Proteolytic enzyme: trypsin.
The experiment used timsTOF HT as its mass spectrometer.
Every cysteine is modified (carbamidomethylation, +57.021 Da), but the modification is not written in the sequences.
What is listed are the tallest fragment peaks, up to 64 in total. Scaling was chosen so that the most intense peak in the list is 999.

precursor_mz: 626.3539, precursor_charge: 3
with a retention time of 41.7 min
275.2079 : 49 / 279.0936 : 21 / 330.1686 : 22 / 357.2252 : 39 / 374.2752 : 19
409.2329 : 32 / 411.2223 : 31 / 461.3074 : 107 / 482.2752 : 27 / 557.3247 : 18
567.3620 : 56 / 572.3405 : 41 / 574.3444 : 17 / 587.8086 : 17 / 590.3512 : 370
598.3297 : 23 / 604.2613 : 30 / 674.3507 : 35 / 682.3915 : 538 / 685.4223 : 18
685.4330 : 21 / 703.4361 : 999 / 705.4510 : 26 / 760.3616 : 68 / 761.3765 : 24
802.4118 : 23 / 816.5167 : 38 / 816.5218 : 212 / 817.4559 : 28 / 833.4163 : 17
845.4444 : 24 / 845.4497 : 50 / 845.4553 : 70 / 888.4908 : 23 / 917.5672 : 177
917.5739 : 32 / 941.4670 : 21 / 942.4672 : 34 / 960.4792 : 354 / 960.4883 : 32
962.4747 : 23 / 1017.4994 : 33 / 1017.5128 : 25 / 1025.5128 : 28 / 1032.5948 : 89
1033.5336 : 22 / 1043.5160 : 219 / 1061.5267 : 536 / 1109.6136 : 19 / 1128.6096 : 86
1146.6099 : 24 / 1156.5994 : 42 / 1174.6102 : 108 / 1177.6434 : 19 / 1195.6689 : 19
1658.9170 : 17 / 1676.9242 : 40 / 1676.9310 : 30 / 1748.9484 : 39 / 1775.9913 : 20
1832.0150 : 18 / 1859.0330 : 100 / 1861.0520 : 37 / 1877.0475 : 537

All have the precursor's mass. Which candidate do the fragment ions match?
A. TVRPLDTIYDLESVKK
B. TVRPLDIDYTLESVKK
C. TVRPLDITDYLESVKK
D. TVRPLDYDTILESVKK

(D)

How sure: 0.99
Peak assignments:
275.2079,y2
330.1686,DTI internal
357.2252,b3
374.2752,y3
461.3074,y4
482.2752,RPLD internal
567.3620,b5
572.3405,y5-H2O
587.8086,b10++
590.3512,y5
598.3297,y10++
604.2613,PLDYD internal
682.3915,b6
685.4223,y6-H2O
703.4361,y6
816.5167,y7
817.4559,a7
845.4497,b7
888.4908,y15++
917.5672,y8
942.4672,b8-H2O
960.4792,b8
1032.5948,y9
1033.5336,a9
1043.5160,b9-H2O
1061.5267,b9
1146.6099,a10
1156.5994,b10-H2O
1174.6102,b10
1177.6434,y10-H2O
1658.9170,y14-H2O
1676.9242,y14
1775.9913,y15
1877.0475,parent